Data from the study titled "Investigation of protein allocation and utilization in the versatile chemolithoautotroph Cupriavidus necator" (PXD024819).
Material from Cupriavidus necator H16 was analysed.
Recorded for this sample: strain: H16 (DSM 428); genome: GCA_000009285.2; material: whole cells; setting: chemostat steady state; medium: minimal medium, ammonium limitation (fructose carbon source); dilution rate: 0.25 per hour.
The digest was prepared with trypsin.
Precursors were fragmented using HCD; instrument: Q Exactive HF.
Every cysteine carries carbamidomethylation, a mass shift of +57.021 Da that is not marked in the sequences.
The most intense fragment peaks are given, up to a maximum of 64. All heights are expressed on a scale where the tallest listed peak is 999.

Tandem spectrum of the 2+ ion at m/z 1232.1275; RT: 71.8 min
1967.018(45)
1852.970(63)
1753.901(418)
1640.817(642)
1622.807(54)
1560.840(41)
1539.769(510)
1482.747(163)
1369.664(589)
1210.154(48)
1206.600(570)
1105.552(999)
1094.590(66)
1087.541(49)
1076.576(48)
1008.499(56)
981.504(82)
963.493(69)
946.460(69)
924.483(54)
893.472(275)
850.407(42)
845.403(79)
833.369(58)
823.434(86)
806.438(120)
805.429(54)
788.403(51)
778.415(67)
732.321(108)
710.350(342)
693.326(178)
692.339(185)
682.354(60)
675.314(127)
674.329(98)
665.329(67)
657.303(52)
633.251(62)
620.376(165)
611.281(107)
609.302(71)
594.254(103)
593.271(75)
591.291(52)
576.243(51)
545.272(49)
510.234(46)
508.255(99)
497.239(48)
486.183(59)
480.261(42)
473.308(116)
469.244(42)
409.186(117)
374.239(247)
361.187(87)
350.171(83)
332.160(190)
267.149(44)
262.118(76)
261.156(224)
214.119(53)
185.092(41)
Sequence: TTFFNVITGLYTPDSGEFVLGGK
Confidence in the match: 0.99
Competing matches: n/a
Mods: none
Formula: C115H171N25O35
Monoisotopic mass: 2462.2369 Da
Mass error: +1.4 ppm
Backbone bonds with an ion: 17 of 22
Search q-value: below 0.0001
Species: Cupriavidus necator
Measured neutral mass: 2462.240 Da
Residues the ladder does not order: T1-F3, G16-E17, G21-K23
Matched peaks: {"b2-H2O": 185.092, "internal-NV": 214.119, "y3": 261.156, "internal-FN": 262.118, "b3-H2O": 332.160, "b3": 350.171, "internal-FNV": 361.187, "y4": 374.239, "internal-FFN": 409.186, "a4": 469.244, "y5": 473.308, "internal-PDSGE": 486.183, "b4": 497.239, "internal-FFNV": 508.255, "internal-TFFN": 510.234, "b5-H2O": 593.271, "b5-NH3": 594.254, "b5": 611.281, "y6": 620.376, "internal-PDSGEF": 633.251, "a6": 682.354, "b6-H2O": 692.339, "b6-NH3": 693.326, "b6": 710.350, "b7-H2O": 805.429, "y8": 806.438, "b7": 823.434, "y9": 893.472, "b8": 924.483, "b9-H2O": 963.493, "b9": 981.504, "y10": 1008.499, "b10-H2O": 1076.576, "y11-H2O": 1087.541, "b10": 1094.590, "y11": 1105.552, "y12": 1206.600, "y13": 1369.664, "y14": 1482.747, "y15": 1539.769, "y16-H2O": 1622.807, "y16": 1640.817, "y17": 1753.901, "y18": 1852.970, "y19": 1967.018}